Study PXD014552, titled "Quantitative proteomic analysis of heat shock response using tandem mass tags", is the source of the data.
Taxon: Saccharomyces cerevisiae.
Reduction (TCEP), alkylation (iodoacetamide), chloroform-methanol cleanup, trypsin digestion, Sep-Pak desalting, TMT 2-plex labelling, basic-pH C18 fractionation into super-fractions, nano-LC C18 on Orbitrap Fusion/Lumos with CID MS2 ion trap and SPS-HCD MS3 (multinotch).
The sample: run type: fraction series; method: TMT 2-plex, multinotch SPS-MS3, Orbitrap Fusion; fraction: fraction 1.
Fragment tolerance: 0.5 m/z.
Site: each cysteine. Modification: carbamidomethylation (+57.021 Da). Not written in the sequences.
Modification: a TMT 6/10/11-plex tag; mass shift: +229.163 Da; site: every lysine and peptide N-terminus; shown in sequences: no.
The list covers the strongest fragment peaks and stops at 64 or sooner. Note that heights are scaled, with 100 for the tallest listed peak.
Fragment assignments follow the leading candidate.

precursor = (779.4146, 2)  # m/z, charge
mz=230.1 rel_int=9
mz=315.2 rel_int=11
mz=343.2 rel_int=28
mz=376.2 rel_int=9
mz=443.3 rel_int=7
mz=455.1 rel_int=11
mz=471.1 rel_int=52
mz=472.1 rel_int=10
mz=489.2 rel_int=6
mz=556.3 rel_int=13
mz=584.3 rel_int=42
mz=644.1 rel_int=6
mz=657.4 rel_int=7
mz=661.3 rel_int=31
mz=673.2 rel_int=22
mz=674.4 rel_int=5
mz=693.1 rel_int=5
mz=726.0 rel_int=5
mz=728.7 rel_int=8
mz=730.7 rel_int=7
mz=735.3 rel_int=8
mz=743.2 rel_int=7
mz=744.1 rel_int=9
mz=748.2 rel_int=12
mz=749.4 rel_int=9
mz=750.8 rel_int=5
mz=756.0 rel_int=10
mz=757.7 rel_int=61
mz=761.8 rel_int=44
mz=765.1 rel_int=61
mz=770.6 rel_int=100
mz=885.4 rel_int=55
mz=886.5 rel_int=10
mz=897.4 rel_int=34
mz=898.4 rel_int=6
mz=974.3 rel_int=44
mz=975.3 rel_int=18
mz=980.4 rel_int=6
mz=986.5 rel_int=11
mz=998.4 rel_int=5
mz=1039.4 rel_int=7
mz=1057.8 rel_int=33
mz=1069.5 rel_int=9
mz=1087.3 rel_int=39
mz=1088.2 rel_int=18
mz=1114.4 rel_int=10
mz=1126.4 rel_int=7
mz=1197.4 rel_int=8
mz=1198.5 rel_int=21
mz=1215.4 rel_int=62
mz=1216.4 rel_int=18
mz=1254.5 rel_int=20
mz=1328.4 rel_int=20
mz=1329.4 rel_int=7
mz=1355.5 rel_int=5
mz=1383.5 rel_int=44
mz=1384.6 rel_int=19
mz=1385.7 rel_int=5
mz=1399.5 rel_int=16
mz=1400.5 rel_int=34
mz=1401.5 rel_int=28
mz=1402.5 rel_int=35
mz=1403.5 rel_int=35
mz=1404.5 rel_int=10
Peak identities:
y10 1215.4
b1 +L 343.2
b8^2 584.3
b9 +S 1254.5
b10 +E 1383.5
y10-H2O 1197.4
y10-NH3 1198.5
b8-H3PO4 1069.5
a1 315.2
a10 1355.5
parent-H2O^2 770.6
y10 13C 1216.4
b10 13C 1384.6
Candidate sequences:
1. LSRT(ph)STVISER 0.35
2. LSRTST(ph)VISER 0.15
3. LSRTS(ph)TVISER 0.15
4. LS(ph)RTSTVISER 0.10
Positional isomers that this scan does not fully resolve.
Neutral mass: 1556.815 Da